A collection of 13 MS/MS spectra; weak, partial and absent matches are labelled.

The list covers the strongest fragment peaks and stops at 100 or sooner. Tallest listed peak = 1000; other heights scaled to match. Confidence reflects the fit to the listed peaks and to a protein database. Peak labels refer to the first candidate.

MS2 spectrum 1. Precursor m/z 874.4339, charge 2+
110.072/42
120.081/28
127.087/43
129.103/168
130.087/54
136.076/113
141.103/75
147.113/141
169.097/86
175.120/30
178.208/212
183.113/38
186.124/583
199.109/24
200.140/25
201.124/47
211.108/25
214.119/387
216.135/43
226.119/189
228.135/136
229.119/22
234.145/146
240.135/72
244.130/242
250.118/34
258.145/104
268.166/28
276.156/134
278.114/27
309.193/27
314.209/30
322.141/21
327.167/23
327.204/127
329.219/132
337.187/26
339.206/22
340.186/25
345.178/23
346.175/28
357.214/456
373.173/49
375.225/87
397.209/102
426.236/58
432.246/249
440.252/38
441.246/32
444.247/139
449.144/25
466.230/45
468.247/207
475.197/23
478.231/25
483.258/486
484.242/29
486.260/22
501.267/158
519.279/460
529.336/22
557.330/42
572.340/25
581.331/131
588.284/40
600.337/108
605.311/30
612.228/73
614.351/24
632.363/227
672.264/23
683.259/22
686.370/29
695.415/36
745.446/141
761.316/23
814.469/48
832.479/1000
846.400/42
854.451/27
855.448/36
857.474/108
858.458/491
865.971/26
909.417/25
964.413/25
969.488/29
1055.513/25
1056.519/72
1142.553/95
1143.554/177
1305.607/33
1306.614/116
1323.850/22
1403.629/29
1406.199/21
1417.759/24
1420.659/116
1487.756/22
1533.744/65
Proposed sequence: unknown

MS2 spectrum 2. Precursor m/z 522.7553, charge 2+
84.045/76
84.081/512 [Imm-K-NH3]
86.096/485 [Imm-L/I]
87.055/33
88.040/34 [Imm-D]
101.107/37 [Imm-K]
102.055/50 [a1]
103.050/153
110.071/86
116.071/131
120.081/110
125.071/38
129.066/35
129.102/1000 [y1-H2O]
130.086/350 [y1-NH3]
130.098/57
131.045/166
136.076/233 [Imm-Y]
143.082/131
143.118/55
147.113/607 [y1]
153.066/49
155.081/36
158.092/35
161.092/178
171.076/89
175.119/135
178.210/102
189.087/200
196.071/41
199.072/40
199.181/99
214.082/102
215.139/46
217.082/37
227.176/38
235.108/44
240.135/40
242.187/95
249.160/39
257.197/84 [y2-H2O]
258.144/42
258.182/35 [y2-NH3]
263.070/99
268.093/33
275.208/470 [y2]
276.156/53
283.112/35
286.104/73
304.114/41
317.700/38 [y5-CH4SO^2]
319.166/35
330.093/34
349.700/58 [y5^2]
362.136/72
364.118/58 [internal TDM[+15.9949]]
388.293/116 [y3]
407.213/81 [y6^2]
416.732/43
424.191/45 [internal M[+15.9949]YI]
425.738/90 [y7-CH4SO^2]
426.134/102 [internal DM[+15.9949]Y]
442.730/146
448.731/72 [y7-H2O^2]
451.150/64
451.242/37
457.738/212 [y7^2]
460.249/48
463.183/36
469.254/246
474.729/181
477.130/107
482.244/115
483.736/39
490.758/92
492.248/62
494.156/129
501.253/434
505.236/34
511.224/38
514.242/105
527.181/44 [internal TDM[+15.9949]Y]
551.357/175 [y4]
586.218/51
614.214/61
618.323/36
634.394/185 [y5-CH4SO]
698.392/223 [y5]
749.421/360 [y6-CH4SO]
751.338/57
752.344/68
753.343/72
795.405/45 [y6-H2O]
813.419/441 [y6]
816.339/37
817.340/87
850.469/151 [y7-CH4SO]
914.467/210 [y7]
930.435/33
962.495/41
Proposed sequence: [+42.0106]-STDM[+15.9949]YIKK selected as M+1 (high, 90%)

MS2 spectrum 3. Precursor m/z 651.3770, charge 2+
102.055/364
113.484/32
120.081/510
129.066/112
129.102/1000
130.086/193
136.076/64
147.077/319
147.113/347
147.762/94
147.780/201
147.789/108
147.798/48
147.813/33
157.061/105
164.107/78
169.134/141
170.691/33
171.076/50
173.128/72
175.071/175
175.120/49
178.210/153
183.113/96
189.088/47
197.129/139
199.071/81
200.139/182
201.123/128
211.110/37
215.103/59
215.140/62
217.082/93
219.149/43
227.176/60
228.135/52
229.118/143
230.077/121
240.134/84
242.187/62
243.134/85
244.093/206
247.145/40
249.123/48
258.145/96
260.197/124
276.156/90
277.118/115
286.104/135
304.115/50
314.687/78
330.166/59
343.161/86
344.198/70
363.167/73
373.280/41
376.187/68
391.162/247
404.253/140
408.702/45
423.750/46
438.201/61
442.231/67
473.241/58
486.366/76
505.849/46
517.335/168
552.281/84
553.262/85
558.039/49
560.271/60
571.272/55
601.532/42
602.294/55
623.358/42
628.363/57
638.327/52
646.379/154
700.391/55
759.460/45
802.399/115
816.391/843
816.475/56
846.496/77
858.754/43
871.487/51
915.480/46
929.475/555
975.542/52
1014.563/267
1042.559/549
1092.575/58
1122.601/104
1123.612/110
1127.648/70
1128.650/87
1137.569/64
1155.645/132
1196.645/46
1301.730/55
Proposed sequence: none found

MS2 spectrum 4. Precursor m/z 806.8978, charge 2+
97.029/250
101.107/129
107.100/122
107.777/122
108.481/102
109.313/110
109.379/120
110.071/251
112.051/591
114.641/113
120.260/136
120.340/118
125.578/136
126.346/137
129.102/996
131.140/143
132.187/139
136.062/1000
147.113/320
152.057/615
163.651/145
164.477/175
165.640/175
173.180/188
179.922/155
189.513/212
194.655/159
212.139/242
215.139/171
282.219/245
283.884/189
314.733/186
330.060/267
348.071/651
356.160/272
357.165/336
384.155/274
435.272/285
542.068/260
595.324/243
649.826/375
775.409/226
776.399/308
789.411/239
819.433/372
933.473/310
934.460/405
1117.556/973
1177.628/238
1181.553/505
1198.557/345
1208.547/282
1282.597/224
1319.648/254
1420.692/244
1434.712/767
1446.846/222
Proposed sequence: no confident match

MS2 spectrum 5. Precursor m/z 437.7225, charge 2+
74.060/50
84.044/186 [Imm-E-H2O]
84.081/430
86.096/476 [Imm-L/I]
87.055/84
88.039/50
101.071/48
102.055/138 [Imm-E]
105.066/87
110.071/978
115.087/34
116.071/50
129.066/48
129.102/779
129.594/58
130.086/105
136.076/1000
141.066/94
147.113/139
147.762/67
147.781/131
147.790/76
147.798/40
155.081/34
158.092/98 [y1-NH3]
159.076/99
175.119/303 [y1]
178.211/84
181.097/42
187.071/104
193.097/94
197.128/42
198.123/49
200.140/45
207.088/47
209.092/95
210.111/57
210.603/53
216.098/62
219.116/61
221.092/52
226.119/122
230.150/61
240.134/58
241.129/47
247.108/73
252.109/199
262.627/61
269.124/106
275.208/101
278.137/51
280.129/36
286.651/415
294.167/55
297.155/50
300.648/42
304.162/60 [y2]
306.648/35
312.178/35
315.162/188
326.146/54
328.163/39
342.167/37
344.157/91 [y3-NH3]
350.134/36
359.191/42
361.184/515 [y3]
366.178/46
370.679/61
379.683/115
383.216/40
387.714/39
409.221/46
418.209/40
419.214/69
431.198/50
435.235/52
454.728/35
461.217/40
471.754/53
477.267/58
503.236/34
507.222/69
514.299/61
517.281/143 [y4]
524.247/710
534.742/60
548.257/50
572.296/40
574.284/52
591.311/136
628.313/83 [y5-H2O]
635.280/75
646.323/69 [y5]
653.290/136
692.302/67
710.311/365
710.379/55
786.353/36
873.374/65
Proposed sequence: LN[+0.9840]ERGER (very high, 98%)

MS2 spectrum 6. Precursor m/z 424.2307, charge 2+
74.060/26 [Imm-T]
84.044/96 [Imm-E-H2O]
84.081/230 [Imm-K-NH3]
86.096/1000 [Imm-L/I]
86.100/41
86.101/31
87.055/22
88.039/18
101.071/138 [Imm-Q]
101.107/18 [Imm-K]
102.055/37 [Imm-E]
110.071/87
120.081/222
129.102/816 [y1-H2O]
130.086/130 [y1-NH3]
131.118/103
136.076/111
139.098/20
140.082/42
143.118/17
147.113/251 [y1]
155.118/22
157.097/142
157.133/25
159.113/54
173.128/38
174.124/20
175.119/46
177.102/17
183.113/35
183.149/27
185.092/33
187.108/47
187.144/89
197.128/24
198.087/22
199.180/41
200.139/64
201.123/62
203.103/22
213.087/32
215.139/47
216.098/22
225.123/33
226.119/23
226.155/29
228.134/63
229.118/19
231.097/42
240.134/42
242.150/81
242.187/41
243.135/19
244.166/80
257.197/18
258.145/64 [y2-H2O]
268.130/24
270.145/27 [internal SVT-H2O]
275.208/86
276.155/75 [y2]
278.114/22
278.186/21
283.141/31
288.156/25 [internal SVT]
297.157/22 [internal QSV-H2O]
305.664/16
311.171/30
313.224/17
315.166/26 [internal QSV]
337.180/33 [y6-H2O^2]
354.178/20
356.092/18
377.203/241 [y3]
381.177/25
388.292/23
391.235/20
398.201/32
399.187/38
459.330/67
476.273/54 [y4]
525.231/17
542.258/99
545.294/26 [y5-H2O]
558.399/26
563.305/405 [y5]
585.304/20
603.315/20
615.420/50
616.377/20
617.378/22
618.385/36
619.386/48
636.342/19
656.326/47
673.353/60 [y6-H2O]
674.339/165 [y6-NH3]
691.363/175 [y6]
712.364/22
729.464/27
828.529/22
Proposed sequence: [+42.0106]-LQSVTEK selected as M+1 (high, 90%)

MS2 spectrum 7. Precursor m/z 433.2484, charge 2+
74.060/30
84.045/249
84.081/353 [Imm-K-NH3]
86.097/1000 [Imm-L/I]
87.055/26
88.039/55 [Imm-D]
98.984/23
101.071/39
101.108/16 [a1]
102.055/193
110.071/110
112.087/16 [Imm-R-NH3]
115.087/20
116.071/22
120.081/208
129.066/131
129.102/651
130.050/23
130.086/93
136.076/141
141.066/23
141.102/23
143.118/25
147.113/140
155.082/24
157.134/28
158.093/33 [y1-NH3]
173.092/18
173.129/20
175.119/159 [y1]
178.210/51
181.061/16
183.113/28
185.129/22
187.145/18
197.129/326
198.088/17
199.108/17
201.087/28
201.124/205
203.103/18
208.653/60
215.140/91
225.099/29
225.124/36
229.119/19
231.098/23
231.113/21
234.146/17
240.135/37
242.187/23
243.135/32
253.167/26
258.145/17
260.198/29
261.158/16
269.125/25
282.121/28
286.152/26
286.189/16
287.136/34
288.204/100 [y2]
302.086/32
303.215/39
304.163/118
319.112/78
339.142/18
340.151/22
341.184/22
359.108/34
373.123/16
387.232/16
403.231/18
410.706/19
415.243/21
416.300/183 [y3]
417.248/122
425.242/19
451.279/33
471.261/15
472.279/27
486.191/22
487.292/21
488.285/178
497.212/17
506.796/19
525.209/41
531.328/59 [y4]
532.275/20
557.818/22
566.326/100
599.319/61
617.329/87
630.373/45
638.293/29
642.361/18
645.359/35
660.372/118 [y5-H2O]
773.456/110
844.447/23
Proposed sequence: KGM[+15.9949]DKIR selected as M+2 (very high, 99%)

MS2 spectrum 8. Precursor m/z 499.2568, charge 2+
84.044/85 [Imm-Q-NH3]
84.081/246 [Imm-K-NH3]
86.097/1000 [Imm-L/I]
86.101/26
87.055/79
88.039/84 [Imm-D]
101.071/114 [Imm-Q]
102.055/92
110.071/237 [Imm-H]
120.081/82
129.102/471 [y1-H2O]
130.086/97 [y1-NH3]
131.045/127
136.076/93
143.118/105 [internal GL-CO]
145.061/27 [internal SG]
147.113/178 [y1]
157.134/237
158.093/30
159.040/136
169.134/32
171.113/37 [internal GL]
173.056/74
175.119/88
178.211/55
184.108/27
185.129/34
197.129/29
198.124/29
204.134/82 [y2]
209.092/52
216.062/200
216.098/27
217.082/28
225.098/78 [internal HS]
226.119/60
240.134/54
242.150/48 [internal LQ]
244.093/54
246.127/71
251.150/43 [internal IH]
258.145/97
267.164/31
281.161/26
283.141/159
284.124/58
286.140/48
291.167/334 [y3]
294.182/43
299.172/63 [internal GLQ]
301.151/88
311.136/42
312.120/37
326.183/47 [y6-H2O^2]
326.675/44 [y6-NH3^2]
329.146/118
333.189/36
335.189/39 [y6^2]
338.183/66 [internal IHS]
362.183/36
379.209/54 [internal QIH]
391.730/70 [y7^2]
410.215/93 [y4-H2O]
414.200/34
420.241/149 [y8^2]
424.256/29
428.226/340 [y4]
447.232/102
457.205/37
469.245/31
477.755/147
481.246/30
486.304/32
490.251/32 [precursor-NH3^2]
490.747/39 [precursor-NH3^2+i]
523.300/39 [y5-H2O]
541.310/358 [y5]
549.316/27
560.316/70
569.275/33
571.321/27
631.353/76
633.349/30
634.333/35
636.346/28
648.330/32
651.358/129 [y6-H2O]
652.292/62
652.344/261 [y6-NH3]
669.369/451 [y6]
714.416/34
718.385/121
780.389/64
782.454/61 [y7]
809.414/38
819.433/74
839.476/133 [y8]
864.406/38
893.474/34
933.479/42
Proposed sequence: [+42.0106]-DGLQIHSGK selected as M+1 (high, 90%)

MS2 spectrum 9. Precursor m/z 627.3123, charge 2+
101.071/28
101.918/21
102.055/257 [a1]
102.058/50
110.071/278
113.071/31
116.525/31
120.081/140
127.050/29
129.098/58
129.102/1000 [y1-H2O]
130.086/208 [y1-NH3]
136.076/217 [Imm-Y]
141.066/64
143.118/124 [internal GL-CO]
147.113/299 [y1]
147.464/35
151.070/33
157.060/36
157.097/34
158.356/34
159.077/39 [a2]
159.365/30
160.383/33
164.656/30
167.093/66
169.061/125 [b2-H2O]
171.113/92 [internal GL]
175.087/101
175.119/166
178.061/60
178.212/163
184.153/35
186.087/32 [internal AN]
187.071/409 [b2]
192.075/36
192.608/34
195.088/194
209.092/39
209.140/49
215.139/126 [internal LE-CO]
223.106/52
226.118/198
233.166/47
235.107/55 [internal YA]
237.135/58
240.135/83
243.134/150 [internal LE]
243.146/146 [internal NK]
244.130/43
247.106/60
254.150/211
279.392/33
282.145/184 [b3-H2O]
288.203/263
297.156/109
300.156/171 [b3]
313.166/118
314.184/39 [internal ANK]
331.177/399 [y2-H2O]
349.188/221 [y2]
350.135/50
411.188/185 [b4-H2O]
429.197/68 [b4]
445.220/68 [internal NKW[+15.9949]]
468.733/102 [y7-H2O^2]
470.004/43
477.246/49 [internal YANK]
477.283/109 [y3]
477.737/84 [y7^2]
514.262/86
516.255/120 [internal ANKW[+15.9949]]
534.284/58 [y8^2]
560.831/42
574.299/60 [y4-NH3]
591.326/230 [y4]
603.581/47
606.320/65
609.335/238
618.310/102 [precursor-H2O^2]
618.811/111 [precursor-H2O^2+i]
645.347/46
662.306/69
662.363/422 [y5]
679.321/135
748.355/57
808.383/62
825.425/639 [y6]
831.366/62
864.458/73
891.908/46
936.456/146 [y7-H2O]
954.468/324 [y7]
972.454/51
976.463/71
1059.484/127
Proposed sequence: EGLEYANKW[+15.9949]K (very high, 99%)

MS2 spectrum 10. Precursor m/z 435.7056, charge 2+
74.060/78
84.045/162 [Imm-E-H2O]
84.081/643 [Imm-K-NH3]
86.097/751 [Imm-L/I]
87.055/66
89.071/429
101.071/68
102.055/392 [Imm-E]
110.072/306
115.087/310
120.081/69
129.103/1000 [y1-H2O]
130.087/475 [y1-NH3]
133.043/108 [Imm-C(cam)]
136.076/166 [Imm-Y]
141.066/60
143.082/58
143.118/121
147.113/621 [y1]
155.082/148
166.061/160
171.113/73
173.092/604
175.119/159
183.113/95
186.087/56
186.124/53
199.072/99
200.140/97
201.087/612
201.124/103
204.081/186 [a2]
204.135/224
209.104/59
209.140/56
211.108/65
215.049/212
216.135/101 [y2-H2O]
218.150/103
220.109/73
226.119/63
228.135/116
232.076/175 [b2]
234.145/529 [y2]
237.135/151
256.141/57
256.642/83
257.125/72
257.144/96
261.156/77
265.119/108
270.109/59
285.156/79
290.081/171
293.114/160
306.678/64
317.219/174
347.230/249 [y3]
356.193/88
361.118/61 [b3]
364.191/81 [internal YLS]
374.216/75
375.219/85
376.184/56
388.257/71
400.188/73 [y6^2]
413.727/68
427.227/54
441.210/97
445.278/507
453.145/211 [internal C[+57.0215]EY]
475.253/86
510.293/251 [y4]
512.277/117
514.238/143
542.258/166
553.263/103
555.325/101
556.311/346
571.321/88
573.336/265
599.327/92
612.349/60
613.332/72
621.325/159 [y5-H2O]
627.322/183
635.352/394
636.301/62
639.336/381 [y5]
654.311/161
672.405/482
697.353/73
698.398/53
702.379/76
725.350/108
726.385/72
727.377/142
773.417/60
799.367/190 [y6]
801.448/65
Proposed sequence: AC[+57.0215]EYLSK (very high, 99%)

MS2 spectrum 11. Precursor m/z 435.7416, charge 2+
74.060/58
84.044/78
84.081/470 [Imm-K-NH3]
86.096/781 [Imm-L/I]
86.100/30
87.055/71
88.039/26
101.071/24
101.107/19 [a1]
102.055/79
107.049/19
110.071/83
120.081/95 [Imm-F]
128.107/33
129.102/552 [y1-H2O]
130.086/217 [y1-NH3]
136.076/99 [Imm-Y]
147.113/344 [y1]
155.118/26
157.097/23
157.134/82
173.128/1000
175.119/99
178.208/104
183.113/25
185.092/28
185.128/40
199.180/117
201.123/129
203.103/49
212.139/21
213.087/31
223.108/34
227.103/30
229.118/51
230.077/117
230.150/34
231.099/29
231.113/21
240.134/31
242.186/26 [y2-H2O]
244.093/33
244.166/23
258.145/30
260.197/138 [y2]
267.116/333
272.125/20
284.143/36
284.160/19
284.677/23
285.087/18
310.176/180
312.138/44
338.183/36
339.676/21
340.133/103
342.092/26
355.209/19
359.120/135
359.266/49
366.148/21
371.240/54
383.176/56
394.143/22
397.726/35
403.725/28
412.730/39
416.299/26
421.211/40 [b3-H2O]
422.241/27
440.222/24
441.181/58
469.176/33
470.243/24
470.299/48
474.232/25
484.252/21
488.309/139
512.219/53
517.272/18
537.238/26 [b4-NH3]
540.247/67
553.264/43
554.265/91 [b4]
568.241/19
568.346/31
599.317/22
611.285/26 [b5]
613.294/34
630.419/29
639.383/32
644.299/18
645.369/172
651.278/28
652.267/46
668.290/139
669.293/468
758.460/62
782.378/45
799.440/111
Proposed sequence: KYFN[+0.9840]GIK (high, 95%)

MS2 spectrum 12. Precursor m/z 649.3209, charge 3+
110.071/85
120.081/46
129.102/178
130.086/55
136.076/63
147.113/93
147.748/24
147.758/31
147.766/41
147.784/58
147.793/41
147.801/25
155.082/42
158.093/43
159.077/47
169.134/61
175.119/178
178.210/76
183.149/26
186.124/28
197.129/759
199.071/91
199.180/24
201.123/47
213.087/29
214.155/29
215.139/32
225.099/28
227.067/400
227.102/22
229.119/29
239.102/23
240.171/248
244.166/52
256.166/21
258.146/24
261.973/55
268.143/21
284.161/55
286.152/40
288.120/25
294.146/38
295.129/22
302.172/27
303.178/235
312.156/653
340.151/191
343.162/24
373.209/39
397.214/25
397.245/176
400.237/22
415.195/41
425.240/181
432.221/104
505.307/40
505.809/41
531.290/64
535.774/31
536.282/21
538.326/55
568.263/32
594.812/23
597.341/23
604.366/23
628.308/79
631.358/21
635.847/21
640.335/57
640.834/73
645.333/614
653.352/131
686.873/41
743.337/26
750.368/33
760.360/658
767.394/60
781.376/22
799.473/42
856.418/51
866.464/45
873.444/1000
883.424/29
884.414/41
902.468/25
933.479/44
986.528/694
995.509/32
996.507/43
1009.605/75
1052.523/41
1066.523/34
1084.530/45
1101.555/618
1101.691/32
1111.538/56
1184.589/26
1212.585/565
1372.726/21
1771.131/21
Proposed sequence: unassigned

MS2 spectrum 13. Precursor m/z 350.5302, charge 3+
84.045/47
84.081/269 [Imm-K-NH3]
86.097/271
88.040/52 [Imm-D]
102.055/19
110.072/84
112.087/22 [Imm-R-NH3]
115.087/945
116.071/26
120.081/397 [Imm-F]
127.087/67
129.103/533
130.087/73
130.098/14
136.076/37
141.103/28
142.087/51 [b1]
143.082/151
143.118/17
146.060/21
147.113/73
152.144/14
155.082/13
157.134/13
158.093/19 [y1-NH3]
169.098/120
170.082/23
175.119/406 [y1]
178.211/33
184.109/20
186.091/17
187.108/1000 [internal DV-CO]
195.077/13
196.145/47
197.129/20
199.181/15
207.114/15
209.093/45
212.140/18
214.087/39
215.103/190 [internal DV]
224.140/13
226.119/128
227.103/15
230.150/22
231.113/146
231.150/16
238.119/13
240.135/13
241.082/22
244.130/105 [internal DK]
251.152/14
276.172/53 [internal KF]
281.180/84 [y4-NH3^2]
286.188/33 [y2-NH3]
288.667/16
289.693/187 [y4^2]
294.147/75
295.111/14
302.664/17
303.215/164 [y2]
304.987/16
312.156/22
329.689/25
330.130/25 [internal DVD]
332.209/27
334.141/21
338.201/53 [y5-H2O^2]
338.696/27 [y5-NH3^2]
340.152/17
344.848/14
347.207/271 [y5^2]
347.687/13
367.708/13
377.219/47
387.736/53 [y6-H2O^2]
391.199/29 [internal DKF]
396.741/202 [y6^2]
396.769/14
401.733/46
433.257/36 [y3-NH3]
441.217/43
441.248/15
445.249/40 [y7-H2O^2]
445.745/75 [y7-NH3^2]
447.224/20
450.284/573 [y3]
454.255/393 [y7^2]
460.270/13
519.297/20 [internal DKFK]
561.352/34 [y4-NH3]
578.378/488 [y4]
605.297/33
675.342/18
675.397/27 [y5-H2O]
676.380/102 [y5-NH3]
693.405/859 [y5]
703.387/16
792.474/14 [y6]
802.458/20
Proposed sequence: [+42.0106]-VDVDKFKR selected as M+1 (very high, 99%)

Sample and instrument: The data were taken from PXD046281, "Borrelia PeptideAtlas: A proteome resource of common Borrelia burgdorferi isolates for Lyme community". The origin of the sample is Borreliella burgdorferi.